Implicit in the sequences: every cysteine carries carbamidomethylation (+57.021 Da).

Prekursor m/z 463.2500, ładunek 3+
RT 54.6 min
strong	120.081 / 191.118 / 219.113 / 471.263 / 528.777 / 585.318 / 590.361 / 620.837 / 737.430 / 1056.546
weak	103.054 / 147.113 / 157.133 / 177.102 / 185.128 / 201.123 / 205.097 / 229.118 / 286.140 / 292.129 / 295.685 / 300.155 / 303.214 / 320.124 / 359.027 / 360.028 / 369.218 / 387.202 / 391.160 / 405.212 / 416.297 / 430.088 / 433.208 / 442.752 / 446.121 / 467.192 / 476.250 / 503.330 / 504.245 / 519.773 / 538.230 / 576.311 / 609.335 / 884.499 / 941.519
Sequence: FALDGFFSSIRK (confidence 99%)
PTMs: none | Monoisotopic mass: 1386.7296 Da | Error: -1.0 ppm | Bond coverage: 11 of 11 | Residues whose order the peaks leave open: none
Peak annotations: F immonium 120.081; y1+ 147.113; AL-CO internal 157.133; GF-CO internal 177.102; AL internal 185.128; a2+ 191.118; SI internal 201.123; GF internal 205.097; b2+ 219.113; LD internal 229.118; LDG internal 286.140; y5++ 295.685; ALD internal 300.155; y2+ 303.214; DGF internal 320.124; y6++ 369.218; y3+ 416.297; LDGF internal 433.208; y7++ 442.752; DGFF internal 467.192; y8++ 471.263; a5+ 476.250; y4+ 503.330; b5+ 504.245; y9-H2O++ 519.773; y9++ 528.777; y10-H2O++ 576.311; y10++ 585.318; y5+ 590.361; y11++ 620.837; y6+ 737.430; y7+ 884.499; y8+ 941.519; y9+ 1056.546

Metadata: The origin of the sample is Homo sapiens. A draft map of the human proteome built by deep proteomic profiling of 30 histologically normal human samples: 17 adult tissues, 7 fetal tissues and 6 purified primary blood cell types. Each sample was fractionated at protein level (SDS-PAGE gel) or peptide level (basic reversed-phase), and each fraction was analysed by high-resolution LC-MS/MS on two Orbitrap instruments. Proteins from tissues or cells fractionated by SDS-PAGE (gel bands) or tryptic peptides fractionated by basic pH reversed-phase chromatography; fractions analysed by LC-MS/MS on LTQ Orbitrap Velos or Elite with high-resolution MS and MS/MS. Conditions of this sample: clinical group: histologically normal; time: adult; material: liver; extract: SDS-PAGE gel protein fractionation; method: gel fractionation, LTQ Orbitrap Velos; fraction: 01. Digested with trypsin. The experiment used HCD for fragmentation.